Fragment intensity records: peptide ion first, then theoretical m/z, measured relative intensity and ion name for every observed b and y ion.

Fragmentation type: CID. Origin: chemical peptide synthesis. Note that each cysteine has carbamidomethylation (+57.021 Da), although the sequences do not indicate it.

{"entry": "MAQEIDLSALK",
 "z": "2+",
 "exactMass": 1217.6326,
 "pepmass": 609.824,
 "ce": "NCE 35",
 "mzs": [203.085,260.197,266.179,331.143,331.234,380.234,418.266,460.186,508.785,531.350,544.303,573.270,646.377,688.297,759.461,801.381,888.413,888.504,959.450,1016.562,1072.534,1087.599],
 "intensities": [7,6,1,33,33,4,40,29,100,20,17,29,85,11,83,13,98,98,11,35,13,16],
 "annotation": ["b2","y2","y5 2+","b3","y3","y7 2+","y4","b4","y9 2+","y5","y10 2+","b5","y6","b6","y7","b7","b8","y8","b9","y9","b10","y10"]}

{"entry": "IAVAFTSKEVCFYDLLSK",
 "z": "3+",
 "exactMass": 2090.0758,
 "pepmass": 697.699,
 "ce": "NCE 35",
 "mzs": [234.145,284.197,288.174,347.229,355.234,369.705,443.239,460.313,474.263,502.302,523.255,523.798,572.789,575.340,603.350,603.813,677.347,738.403,744.874,758.879,795.398,816.392,818.477,868.932,872.934,885.472,904.450,929.476,947.520,953.985,989.503,1045.502,1046.588,1144.571,1206.619,1273.613,1516.750,1631.777],
 "intensities": [4,6,2,4,7,1,6,6,12,11,23,23,9,11,12,16,22,24,29,8,51,9,6,90,10,31,94,31,21,100,19,20,17,1,4,1,1,1],
 "annotation": ["y2","b3","y5 2+","y3","b4","y6 2+","y7 2+","y4","b9 2+","b5","y8 2+","b10 2+","y9 2+","y5","b6","b11 2+","b12 2+","y6","y12 2+","b13 2+","y13 2+","b14 2+","b8","y14 2+","b15 2+","y7","y15 2+","b16 2+","b9","y16 2+","y17 2+","y8","b10","y9","b11","y10","b13","b14"]}

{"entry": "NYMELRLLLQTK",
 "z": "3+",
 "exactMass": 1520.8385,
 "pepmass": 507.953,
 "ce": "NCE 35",
 "mzs": [147.113,245.155,248.160,278.114,358.239,376.219,404.195,409.154,436.290,460.737,489.303,492.832,517.279,538.197,557.353,573.821,602.387,622.873,637.850,651.281,688.374,704.405,715.471,807.382,920.466,984.656,1033.550,1146.634,1274.693],
 "intensities": [1,1,1,9,1,3,3,3,3,7,23,12,3,1,10,3,3,100,1,1,2,8,2,1,2,1,1,1,1],
 "annotation": ["y1","y4 2+","y2","b2","y6 2+","y3","b6 2+","b3","y7 2+","b7 2+","y4","y8 2+","b8 2+","b4","y9 2+","b9 2+","y5","y10 2+","b10 2+","b5","b11 2+","y11 2+","y6","b6","b7","y8","b8","b9","b10"]}

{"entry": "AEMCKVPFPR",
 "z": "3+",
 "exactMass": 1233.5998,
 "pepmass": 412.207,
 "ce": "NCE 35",
 "mzs": [136.589,175.119,201.087,210.124,258.650,272.172,308.184,310.630,332.127,360.164,372.232,408.691,419.240,452.247,482.225,492.158,516.293,517.767,530.751,582.289,615.361,620.253,719.321,743.456],
 "intensities": [1,3,17,1,47,9,7,7,2,88,6,1,8,12,14,7,100,91,7,7,1,11,14,1],
 "annotation": ["y2 2+","y1","b2","y3 2+","y4 2+","y2","y5 2+","b5 2+","b3","b6 2+","y6 2+","b7 2+","y3","y7 2+","b8 2+","b4","y4","y8 2+","b9 2+","y9 2+","y5","b5","b6","y6"]}

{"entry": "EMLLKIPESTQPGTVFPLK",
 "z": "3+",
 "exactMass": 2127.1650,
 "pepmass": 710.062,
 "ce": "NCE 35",
 "mzs": [260.197,261.090,302.197,308.180,352.721,357.250,374.174,381.231,413.249,429.758,487.258,493.787,504.318,521.286,544.311,571.810,587.827,603.386,615.353,635.839,652.348,684.366,700.875,704.434,728.438,757.417,761.456,763.400,812.934,821.464,825.490,858.508,878.006,934.548,934.995,954.533,986.567,991.537,1000.068,1041.565,1087.615,1142.613,1174.647,1270.671,1303.689,1367.724,1400.742,1424.745,1513.826,1755.005],
 "intensities": [1,2,1,1,1,5,2,1,1,30,2,4,8,2,9,4,2,4,3,35,3,4,11,1,7,3,6,2,4,10,2,100,10,13,13,2,4,3,1,1,1,5,1,8,1,1,1,1,1,1],
 "annotation": ["y2","b2","y5 2+","b5 2+","y6 2+","y3","b3","y7 2+","b7 2+","y8 2+","b4","y9 2+","y4","b9 2+","y10 2+","b10 2+","y11 2+","y5","b5","b11 2+","y12 2+","b12 2+","y13 2+","y6","b6","y14 2+","y7","b14 2+","b15 2+","y15 2+","b7","y8","y16 2+","y17 2+","b17 2+","b8","y9","b18 2+","y18 2+","b9","y10","b10","y11","b11","y12","b12","y13","b13","y14","y16"]}

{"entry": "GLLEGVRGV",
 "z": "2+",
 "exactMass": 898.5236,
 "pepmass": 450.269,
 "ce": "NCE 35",
 "mzs": [171.113,175.108,215.642,244.153,284.197,308.674,331.209,363.219,365.216,391.730,413.239,421.758,430.277,470.261,487.299,569.329,616.341,725.430,729.425,782.452],
 "intensities": [13,10,1,1,31,1,32,3,100,3,45,2,15,7,87,19,71,26,30,4],
 "annotation": ["b2","y2","y4 2+","y5 2+","b3","y6 2+","y3","b7 2+","y7 2+","b8 2+","b4","y8 2+","y4","b5","y5","b6","y6","b7","y7","b8"]}

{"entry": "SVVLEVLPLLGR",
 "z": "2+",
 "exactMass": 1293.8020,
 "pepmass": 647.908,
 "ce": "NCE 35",
 "mzs": [187.108,232.140,286.176,334.726,345.224,384.261,399.260,448.782,458.309,505.324,528.303,554.858,555.361,604.392,627.371,668.445,740.455,767.514,837.508,896.556,950.592,1009.640,1063.676,1108.709,1120.698],
 "intensities": [1,4,7,1,2,1,5,1,1,2,11,9,100,1,23,39,37,25,1,20,2,10,7,3,1],
 "annotation": ["b2","y2","b3","y6 2+","y3","y7 2+","b4","y8 2+","y4","y9 2+","b5","y10 2+","y5","y11 2+","b6","y6","b7","y7","b8","y8","b9","y9","b10","y10","b11"]}

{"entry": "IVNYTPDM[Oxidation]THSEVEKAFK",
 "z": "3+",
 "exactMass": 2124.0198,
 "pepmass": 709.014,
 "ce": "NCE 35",
 "mzs": [213.160,247.160,294.181,311.682,327.203,361.216,365.218,469.253,490.266,493.313,537.783,588.306,591.314,594.771,622.356,661.824,688.366,702.809,719.338,721.424,767.864,803.393,818.388,850.467,916.430,937.499,989.964,1074.558,1175.605,1188.535,1275.567,1322.641,1534.721],
 "intensities": [11,1,1,2,9,2,2,2,11,3,4,4,17,4,6,11,23,16,2,2,100,3,82,3,4,3,6,1,1,1,1,1,1],
 "annotation": ["b2","y4 2+","y2","y5 2+","b3","y6 2+","y3","y8 2+","b4","y4","y9 2+","y10 2+","b5","b10 2+","y5","y11 2+","b6","b12 2+","y12 2+","y6","y13 2+","b7","y14 2+","y7","b16 2+","y8","b17 2+","y9","y10","b10","b11","y11","y13"]}